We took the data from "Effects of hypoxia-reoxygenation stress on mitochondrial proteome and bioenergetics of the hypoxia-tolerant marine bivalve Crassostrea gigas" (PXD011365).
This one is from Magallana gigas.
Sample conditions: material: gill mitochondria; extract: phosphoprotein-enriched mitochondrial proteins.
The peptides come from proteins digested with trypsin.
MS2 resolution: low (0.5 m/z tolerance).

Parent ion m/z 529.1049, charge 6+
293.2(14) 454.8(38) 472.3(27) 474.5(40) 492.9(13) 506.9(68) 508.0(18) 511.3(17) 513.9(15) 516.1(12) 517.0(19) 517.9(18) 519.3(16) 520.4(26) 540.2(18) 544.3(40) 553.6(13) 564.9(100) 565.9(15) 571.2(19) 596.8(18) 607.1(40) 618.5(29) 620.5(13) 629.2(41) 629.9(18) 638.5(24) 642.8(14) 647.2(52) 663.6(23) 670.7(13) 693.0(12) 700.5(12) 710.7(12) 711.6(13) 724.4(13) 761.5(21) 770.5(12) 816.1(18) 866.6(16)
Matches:
* TTGIVLDSGDGVSHTVPIYEGYALPHAIMR [0.90]
PTMs: none; Calculated monoisotopic mass: 3168.5914 Da; Intensity explained: 25%; Bonds covered: 6 of 29; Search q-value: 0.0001; Residues whose order the peaks leave open: T1-V5, L6-D7, S8-V16, P17-E20, G21-Y22, A23-L24, P25-R30
Peaks accounted for: 564.9 = y10++, 454.8 = y8++, 472.3 = b5, 761.5 = b16-H2O++, 816.1 = y14++, 866.6 = b18-H2O++, 724.4 = y6, 700.5 = b7